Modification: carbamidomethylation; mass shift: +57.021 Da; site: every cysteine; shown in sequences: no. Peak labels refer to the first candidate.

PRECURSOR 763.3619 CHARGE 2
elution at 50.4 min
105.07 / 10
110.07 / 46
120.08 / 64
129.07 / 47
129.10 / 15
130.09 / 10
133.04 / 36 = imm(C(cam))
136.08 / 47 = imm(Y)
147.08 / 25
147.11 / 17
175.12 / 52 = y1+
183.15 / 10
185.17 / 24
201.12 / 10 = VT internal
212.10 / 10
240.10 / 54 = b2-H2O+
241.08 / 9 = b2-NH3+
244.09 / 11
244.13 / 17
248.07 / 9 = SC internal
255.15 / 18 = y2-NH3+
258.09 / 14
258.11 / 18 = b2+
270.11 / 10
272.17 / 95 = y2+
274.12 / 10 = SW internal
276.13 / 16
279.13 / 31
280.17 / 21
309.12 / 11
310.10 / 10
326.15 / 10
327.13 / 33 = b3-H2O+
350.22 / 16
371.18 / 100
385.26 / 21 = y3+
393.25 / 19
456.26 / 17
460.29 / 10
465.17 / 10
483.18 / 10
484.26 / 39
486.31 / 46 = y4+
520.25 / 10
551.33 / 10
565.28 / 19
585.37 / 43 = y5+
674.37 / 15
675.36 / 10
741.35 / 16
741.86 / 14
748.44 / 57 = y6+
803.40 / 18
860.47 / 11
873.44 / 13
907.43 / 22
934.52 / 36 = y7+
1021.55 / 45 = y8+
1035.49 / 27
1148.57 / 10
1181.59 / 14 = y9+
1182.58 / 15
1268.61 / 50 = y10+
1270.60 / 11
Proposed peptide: EQSCSWYVTIPR - near certain
Modified residues: only the fixed ones
Calculated monoisotopic mass: 1524.7031 Da
Matched intensity: 45%
Neutral mass: 1524.709 Da
Residues the ladder does not order: E1-Q2
Probably co-isolated: SGFSLQDQVGFADR [z=2] - y5+ 565.28, y8+ 907.43, y9+ 1035.49, y10+ 1148.57

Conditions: The proteins had been digested by trypsin. Fragmentation was carried out by HCD.